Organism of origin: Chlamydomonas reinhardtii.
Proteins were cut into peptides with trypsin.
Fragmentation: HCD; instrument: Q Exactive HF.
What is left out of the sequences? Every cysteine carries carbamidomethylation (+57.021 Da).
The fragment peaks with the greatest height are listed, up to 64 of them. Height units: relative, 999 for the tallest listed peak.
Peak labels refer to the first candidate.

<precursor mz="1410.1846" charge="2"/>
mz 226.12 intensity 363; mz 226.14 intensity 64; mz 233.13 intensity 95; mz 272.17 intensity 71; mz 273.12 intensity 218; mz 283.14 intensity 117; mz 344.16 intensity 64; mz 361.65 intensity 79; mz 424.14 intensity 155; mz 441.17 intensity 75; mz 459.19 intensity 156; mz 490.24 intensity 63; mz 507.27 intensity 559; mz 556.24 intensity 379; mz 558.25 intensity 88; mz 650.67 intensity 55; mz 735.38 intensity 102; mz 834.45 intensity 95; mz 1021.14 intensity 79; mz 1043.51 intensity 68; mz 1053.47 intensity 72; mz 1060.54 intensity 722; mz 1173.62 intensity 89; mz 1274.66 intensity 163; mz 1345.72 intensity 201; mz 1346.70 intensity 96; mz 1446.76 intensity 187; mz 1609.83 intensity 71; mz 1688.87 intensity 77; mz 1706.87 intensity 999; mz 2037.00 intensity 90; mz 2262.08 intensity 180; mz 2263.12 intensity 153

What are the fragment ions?
1706.87 y15, 1060.54 y9, 507.27 y4, 556.24 int. PQGGTD, 226.12 int. PQ, 273.12 b3, 1345.72 y12, 1446.76 y13, 2262.08 y21, 1274.66 y11, 459.19 b5, 283.14 int. PQG, 735.38 y6, 834.45 y7, 2037.00 y19, 1173.62 y10, 558.25 b6, 1688.87 y15-H2O, 441.17 b5-H2O, 1609.83 y14, 1043.51 y9-NH3, 344.16 b4, 490.24 y4-NH3

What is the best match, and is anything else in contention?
{"SGQADVPQGGTDPYTATLPEVLDNFAR": "99%"}

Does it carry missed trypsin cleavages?
None present.

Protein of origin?
Dynein axonemal heavy chain 7 (CHLRE_02g141606v5, A0A2K3E486), residues 34 to 60 (other genes whose proteins hold it: 1).

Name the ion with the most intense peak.
That peak, m/z 1706.87, is y15: the last 15 residues (PYTATLPEVLDNFAR), charge 1+.

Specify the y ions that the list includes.
y4, y6, y7, y9, y10, y11, y12, y13, y14, y15, y19 and y21.